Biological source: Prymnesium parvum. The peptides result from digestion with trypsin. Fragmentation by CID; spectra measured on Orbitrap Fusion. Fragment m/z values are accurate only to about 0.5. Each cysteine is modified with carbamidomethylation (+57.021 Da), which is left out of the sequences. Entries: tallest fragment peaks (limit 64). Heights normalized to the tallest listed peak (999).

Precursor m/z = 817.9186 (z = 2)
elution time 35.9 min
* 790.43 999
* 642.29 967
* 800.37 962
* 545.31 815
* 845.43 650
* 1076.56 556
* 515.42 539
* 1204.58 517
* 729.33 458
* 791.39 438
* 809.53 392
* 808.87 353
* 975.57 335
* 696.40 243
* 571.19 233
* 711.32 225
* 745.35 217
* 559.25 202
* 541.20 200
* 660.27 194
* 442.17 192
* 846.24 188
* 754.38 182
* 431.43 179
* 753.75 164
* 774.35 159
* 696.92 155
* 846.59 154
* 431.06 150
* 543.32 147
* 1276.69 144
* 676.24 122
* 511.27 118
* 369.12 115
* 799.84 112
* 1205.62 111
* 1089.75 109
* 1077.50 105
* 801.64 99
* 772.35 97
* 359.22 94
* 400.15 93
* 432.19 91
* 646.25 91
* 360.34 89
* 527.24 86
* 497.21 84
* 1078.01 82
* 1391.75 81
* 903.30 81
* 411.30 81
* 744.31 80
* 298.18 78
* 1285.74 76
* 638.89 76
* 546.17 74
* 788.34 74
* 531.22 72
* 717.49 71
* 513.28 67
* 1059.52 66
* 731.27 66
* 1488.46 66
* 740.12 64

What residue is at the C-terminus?
Lysine, symbol K.

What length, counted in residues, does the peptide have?
Peptide length = 15 residues.

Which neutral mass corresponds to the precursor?
1633.823 Da, obtained as 2 × (m/z − 1.00728).

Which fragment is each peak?
y7+ 790.43
y9+ +GK 975.57
y10+ +T 1076.56
y12+ +TV 1276.69
y12++ 638.89
y13+ +D 1391.75
y13++ 696.40
b3+ +KDD 359.22
b5+ +TV 559.25
b6+ +T 660.27
b7+ +G 717.49
b8+ +K 845.43
b10++ +PF 545.31
b11+ +D 1204.58
y6-NH3+ 676.24
y7-H2O+ 772.35
y10-NH3+ 1059.52
b4-H2O+ 442.17
b5-H2O+ 541.20
b6-H2O+ 642.29
b12-H2O+ 1285.74
a5+ 531.22
precursor-H2O++ 808.87
y7+ M+1 791.39
b8+ M+1 846.24
y10+ M+1 1077.50
b11+ M+1 1205.62

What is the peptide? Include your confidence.
1) KDDTVTGKPFDVNAK | 99%

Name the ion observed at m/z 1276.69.
The m/z 1276.69 peak is y12+, meaning the last 12 residues (TVTGKPFDVNAK), charge 1+.

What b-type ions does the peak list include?
b3, b5, b6, b7, b8, b10 and b11.

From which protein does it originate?
Ankyrin repeat protein (AB1Y20_006282, A0AB34J4Q2), residues 35 to 49.